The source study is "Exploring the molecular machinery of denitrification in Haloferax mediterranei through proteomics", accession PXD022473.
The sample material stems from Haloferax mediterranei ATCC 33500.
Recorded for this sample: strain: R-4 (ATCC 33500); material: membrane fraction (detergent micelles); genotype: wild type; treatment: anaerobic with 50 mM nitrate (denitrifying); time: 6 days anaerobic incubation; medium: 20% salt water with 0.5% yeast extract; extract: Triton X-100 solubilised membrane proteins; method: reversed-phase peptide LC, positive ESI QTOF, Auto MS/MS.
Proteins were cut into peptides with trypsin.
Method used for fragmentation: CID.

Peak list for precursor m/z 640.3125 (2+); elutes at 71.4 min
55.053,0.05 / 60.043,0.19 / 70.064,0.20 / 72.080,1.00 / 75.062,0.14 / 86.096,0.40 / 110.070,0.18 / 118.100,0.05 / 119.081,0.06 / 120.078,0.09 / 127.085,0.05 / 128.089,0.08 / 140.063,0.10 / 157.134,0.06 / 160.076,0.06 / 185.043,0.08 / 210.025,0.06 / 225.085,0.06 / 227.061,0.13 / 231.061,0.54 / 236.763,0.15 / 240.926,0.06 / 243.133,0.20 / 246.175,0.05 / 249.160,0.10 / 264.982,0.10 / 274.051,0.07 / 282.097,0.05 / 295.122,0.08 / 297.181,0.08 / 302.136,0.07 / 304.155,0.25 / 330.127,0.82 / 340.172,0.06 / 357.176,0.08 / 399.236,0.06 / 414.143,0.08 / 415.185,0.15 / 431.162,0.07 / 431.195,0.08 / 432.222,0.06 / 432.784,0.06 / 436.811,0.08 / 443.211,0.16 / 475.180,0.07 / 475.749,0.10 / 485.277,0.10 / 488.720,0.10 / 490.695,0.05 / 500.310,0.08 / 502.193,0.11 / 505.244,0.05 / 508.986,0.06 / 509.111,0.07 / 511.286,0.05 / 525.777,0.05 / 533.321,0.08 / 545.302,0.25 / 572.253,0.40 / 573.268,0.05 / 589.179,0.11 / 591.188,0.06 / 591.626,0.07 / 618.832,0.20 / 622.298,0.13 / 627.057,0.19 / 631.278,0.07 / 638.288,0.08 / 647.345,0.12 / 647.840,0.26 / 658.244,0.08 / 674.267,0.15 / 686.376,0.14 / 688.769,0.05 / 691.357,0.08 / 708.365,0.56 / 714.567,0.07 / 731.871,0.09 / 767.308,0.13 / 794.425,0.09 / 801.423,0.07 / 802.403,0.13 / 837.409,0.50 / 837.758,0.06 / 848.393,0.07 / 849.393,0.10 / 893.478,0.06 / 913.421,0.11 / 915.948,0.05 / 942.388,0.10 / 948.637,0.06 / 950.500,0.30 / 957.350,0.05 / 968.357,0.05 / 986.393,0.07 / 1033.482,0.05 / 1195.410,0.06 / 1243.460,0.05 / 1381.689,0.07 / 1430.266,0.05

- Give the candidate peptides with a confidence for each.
  DDVLEYLQER [0.99]

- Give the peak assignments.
  y_3 (432.222) | y_4 (545.302) | y_5 (708.365) | y_6 (837.409) | y_7 (950.500) | y_7²⁺ (475.749) | b_2 (231.061) | b_3 (330.127) | b_4 (443.211) | b_5 (572.253) | b_7 (848.393) | y_3-NH3 (415.185) | a_3 (302.136) | internal LE (243.133) | imm(V) (72.080) | imm(L/I) (86.096)

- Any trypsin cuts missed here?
  The peptide contains none.

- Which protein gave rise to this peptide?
  CBS domain-containing protein (HFX_0056, I3R0N9), residues 23 to 32.

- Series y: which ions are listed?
  y3, y4, y5, y6 and y7.